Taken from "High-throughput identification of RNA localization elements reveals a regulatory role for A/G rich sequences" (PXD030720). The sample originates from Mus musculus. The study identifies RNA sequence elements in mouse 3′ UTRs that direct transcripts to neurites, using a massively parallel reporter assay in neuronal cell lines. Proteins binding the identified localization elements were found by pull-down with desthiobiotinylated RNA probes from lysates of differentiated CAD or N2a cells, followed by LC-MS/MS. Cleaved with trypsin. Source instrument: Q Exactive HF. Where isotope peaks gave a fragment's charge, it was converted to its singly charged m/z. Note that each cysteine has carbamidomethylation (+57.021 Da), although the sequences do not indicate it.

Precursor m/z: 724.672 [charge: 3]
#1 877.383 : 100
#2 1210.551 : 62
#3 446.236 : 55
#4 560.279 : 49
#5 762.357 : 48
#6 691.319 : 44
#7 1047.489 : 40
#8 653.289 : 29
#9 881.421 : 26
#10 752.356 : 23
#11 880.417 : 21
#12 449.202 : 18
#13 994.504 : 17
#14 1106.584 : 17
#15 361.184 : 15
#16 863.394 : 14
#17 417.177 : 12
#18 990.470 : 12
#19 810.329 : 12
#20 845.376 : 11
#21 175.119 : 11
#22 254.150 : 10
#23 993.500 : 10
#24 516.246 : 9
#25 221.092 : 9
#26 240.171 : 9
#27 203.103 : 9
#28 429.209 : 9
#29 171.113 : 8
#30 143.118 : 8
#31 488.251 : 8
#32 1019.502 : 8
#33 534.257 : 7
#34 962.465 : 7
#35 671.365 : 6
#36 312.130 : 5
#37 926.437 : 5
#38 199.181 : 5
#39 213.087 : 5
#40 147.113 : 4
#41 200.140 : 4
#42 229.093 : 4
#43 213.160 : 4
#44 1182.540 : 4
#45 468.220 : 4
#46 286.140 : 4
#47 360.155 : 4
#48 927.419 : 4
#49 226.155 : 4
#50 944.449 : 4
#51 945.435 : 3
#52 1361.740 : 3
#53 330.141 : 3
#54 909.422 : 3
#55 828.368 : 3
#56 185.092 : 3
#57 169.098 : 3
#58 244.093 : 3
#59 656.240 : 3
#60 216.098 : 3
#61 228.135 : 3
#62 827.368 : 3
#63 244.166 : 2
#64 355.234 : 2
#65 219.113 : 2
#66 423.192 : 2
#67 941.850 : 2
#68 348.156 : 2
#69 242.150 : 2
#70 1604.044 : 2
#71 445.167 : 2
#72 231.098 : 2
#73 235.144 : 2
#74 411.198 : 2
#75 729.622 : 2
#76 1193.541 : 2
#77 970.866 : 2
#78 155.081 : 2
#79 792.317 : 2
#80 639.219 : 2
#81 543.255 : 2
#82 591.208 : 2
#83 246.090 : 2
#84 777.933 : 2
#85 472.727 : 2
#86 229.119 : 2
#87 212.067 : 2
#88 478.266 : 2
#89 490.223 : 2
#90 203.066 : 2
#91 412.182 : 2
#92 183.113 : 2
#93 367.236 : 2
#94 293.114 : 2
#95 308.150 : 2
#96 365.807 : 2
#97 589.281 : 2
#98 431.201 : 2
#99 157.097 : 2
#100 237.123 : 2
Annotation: {"175.119": "y1 +R", "446.236": "y4 +PSS", "560.279": "y5 +N", "691.319": "y6 +M", "877.383": "y8 +DA", "990.470": "y9 +I", "1047.489": "y10 +G", "1210.551": "y11 +Y", "231.098": "b2 +ET", "534.257": "b5 +FGV", "863.394": "b8 +NNT", "962.465": "b9 +V", "1182.540": "b11 +YG", "429.209": "y4-17", "543.255": "y5-17", "1193.541": "y11-17", "213.087": "b2-18", "360.155": "b3-18", "417.177": "b4-18", "516.246": "b5-18", "845.376": "b8-18", "944.449": "b9-18", "945.435": "b9-17", "203.103": "a2", "143.118": "int(GI-28)", "157.097": "int(GV)", "171.113": "int(GI)", "185.092": "int(PS)", "216.098": "int(NT)", "221.092": "int(YG)", "229.093": "int(NN)", "229.119": "int(ID)", "246.090": "int(MN)", "286.140": "int(GID)", "312.130": "int(NNT-18)", "330.141": "int(NNT)", "449.202": "int(YGID)"}
Peptide call: ETFGVNNTVYGIDAMNPSSR (prob. 99%)
Modifications: none
Molecular formula: C92H142N26O33S
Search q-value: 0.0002
Observed mass: 2170.994 Da
Stretches of unproven order: E1-T2, F3-V5, N6-T8, D13-A14, P17-S19